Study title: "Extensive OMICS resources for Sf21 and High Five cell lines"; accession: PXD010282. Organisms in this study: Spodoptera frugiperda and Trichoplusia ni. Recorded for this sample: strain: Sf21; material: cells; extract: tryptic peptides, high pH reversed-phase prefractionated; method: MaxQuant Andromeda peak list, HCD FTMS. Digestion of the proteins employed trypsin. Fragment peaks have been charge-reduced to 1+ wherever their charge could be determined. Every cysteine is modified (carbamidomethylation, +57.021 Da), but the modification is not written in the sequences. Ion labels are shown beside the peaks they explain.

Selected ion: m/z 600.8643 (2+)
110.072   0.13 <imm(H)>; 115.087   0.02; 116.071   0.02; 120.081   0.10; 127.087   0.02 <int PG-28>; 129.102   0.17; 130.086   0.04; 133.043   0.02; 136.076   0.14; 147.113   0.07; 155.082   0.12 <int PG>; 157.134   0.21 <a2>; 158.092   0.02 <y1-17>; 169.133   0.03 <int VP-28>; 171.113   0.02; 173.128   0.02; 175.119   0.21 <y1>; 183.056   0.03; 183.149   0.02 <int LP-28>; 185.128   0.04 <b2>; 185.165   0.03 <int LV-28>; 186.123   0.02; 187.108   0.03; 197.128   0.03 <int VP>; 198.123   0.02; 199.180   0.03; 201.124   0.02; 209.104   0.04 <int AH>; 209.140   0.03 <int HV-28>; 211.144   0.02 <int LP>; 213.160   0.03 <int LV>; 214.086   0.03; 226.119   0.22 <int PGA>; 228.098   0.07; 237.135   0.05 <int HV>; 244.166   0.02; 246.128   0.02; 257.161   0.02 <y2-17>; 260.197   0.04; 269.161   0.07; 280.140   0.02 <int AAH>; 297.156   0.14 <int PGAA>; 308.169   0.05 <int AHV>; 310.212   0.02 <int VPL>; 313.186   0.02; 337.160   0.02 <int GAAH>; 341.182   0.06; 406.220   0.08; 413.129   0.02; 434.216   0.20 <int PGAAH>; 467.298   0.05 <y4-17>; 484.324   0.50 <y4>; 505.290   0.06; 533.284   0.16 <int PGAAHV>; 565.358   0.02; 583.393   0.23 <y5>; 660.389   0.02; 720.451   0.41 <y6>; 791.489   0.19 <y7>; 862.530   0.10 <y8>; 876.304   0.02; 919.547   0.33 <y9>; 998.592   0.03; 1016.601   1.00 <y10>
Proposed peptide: ALPGAAHVPLVR (near certain, 99%)
Modifications: none
Calculated mass: 1199.7139 Da
Mass error: +0.1 ppm
Bond coverage: 8 of 11
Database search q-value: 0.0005
Measured neutral mass: 1199.714 Da
Residues whose order the peaks leave open: A1-L2, P9-V11